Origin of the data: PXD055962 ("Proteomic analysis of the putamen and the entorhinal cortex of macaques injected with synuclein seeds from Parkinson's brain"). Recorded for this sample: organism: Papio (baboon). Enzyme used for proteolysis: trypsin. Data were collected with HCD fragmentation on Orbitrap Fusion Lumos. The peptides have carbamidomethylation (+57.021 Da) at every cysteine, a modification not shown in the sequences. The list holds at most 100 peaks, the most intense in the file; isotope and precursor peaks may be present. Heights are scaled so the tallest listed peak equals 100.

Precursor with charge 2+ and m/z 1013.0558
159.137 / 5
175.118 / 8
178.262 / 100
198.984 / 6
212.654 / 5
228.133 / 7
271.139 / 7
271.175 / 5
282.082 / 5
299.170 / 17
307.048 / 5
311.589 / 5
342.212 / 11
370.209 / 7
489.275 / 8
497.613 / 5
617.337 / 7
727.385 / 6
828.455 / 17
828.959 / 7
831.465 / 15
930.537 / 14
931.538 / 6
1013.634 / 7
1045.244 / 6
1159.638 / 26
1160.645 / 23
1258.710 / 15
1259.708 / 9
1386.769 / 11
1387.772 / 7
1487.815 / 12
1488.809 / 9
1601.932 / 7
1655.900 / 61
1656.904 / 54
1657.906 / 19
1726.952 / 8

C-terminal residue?
Arginine (R).

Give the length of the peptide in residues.
The peptide has 20 residues.

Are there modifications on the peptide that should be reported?
Modifications to report: none.

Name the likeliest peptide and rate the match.
1. AGVAAPATQVTQVTLQSVQR, 0.99

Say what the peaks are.
y15 = 1655.90; y15 13C = 1656.90; y10 = 1159.64; y10 13C = 1160.65; y15 13C2 = 1657.91; b4 = 299.17; y15 2+ = 828.46; y11 = 1258.71; y7 = 831.47; y8 = 930.54; y13 = 1487.82; a5 = 342.21; y12 = 1386.77; y11 13C = 1259.71; y13 13C = 1488.81; y1 = 175.12; y4 = 489.28; y16 = 1726.95; y5 = 617.34; b5 = 370.21; y15 2+ 13C = 828.96; y12 13C = 1387.77; b3 = 228.13; y8 13C = 931.54; a4 = 271.18

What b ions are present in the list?
b3, b4 and b5.